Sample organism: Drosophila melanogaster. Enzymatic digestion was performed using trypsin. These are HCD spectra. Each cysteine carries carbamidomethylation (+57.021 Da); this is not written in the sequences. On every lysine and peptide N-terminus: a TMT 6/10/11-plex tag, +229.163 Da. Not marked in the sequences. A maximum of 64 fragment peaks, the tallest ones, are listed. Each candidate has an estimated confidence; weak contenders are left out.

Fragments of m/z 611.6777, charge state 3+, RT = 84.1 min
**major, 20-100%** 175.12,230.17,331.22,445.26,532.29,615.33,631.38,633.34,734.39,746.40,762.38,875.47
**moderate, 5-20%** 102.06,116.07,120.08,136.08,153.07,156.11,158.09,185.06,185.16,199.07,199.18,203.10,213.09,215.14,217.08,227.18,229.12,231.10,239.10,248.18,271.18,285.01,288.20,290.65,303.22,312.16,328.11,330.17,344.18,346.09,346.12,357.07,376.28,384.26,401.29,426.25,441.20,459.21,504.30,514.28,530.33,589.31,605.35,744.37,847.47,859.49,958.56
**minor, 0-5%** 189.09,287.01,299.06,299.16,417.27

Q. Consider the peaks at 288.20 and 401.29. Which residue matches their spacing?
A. Gap: 113.09 | Match: leucine or isoleucine (L/I) | Residue mass: 113.08

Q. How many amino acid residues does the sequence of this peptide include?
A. 14 residues.

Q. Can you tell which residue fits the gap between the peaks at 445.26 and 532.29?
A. Subtraction gives 87.03, which matches the residue mass of serine (S) (87.03).

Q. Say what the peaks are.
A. 175.12 -> y1, 288.20 -> y2, 401.29 -> y3, 530.33 -> y4, 631.38 -> y5, 746.40 -> y6, 859.49 -> y7, 958.56 -> y8, 331.22 -> b1, 445.26 -> b2, 532.29 -> b3, 633.34 -> b4, 762.38 -> b5, 875.47 -> b6, 158.09 -> y1-NH3, 271.18 -> y2-NH3, 384.26 -> y3-NH3, 514.28 -> b3-H2O, 615.33 -> b4-H2O, 744.37 -> b5-H2O, 303.22 -> a1, 417.27 -> a2, 504.30 -> a3, 605.35 -> a4, 734.39 -> a5, 847.47 -> a6, 189.09 -> int(ST), 199.07 -> int(DT-H2O), 199.18 -> int(LL-CO), 203.10 -> int(TE-CO), 213.09 -> int(TE-H2O), 217.08 -> int(DT), 227.18 -> int(LL), 229.12 -> int(LD), 231.10 -> int(TE), 312.16 -> int(LDT-H2O), 328.11 -> int(DTE-H2O), 330.17 -> int(LDT), 344.18 -> int(TEL), 346.12 -> int(DTE), 459.21 -> int(LDTE), 102.06 -> Imm-E, 230.17 -> cleaved tag

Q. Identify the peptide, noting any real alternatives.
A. TNSTELVLDTELLR
Match confidence: 0.99

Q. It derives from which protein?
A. Non-structural maintenance of chromosomes element 4 (Q4QQ37), residues 65 to 78 (not unique: other genes encoding it, 1).

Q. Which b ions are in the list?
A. b1, b2, b3, b4, b5 and b6.

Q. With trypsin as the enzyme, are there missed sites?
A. None were missed.